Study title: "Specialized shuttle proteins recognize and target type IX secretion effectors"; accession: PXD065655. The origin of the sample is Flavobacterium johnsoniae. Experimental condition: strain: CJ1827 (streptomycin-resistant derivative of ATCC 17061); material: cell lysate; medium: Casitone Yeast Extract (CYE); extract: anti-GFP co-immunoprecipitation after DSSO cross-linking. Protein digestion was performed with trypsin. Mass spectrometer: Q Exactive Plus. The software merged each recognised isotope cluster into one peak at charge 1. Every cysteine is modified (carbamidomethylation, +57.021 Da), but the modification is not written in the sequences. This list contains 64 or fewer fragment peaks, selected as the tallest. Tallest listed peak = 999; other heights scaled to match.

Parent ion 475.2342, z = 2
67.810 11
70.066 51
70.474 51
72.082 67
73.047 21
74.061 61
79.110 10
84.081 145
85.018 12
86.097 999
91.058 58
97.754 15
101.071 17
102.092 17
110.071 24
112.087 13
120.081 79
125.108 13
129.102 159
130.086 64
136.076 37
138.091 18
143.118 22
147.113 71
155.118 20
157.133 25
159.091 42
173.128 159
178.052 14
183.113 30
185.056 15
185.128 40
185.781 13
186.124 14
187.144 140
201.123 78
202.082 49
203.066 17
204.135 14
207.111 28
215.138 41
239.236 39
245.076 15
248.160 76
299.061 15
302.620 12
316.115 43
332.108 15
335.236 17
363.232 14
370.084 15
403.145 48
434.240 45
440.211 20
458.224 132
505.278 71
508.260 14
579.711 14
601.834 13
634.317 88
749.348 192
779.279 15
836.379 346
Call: LSDEAWTK
Reliability: very high, 99%
Other possibilities: none in contention
PTMs: none; Molecular formula: C42H64N10O15; Calculated mass: 948.4553 Da; Precursor mass error: -1.5 ppm; Backbone bonds with an ion: 7 of 7; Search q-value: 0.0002; Source protein: Candidate pectin or pectate lyase Polysaccharide lyase family 1 (Fjoh_4093, A5FCG8); Neutral mass: 948.454 Da; Order taken from the database: none
Fragment matches: 147.113 = y1, 248.160 = y2, 434.240 = y3, 505.278 = y4, 634.317 = y5, 749.348 = y6, 836.379 = y7, 201.123 = b2, 129.102 = y1-18, 130.086 = y1-17, 183.113 = b2-18, 173.128 = a2, 185.056 = internal SD-18, 203.066 = internal SD, 245.076 = internal DE, 316.115 = internal DEA, 332.108 = internal SDE, 403.145 = internal SDEA, 74.061 = immonium T, 84.081 = immonium K-17, 86.097 = immonium L/I, 159.091 = immonium W